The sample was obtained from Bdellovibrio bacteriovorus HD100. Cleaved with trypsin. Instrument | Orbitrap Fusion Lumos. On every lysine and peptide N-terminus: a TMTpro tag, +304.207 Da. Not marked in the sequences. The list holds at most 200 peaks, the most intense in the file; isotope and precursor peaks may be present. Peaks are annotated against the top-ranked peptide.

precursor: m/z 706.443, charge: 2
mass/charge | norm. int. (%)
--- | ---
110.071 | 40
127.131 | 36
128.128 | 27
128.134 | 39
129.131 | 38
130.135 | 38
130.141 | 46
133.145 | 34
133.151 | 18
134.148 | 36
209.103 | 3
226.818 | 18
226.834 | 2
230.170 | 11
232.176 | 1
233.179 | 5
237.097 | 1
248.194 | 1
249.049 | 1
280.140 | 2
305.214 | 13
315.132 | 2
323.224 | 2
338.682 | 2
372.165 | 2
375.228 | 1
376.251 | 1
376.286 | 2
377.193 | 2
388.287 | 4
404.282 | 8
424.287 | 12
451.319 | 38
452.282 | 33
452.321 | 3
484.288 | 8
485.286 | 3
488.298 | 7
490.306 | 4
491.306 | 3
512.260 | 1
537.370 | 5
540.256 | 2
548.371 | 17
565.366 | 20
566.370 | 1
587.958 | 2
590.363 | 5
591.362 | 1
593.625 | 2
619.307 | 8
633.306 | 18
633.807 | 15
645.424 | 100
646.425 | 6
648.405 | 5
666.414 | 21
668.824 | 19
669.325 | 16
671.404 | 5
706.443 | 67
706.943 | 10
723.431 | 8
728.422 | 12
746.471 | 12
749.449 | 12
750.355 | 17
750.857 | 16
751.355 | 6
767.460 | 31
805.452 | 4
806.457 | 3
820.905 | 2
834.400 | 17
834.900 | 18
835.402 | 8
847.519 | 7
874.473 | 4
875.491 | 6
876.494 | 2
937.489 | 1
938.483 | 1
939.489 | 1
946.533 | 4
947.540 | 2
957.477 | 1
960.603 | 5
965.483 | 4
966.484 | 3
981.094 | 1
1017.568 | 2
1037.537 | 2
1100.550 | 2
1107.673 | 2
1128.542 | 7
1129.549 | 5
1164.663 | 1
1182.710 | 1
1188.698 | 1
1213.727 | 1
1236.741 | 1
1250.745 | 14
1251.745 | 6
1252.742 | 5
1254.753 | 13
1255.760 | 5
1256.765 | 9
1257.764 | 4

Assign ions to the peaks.
451.32  y1+ +K
548.37  y2+ +P
645.42  y3+ +P
746.47  y4+ +T
847.52  y5+ +T
960.60  y6+ +I
452.28  b1+ +F
565.37  b2+ +I
666.41  b3+ +T
767.46  b4+ +T
648.41  b3-H2O+
749.45  b4-H2O+
424.29  a1+
537.37  a2+
706.44  precursor++
305.21  whole tag
127.13  tag reporter
128.13  tag reporter
128.13  tag reporter
129.13  tag reporter
130.14  tag reporter
130.14  tag reporter
133.15  tag reporter
133.15  tag reporter
134.15  tag reporter
452.32  y1+ isotope
566.37  b2+ isotope
646.43  y3+ isotope
706.94  precursor++ isotope

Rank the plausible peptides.
#1 FITTPPK, confident, 99%

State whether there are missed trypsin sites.
Missed sites: 0.

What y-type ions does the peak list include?
y1, y2, y3, y4, y5 and y6.

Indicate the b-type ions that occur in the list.
b1, b2, b3 and b4.

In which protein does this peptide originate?
Maltose/maltodextrin transport permease homologue (malF, Q6MNM0), residues 142 to 148.